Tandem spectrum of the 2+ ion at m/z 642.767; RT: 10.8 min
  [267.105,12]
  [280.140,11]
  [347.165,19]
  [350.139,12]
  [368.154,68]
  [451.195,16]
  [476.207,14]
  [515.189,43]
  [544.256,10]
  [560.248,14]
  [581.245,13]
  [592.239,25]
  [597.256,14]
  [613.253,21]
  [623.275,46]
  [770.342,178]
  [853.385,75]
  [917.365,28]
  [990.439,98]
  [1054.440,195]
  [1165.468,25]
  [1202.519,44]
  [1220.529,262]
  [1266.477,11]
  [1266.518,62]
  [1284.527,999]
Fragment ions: 347.165 y3 +GDR, 476.207 y4 +E, 623.275 y5 +F, 770.342 y6 +F, 1054.440 y8 +HM[+15.9949], 592.239 y9^2 +E, 368.154 b3 +TEH, 515.189 b4 +M[+15.9949], 990.439 y8-CH4SO, 1165.468 y9-H2O, 350.139 b3-H2O, 1284.527 precursor
Best match: TEHM[+15.9949]FFEGDR
Estimated confidence: 0.99
Mods: oxidation on M4; Formula: C55H77N15O19S; Calculated mass: 1283.5241 Da; Intensity explained: 74%; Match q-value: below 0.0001; Species: Akkermansia muciniphila; Neutral mass: 1283.519 Da; Order taken from the database: G8-R10

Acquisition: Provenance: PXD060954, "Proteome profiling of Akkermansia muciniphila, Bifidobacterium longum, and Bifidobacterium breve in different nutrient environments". Sample species: Akkermansia muciniphila ATCC BAA-835. The sample: strain: ATCC BAA-835; treatment: monoculture; medium: BHI base medium; material: cell pellet; time: 24 h. Digestion enzyme: trypsin. The spectra were recorded on timsTOF Pro.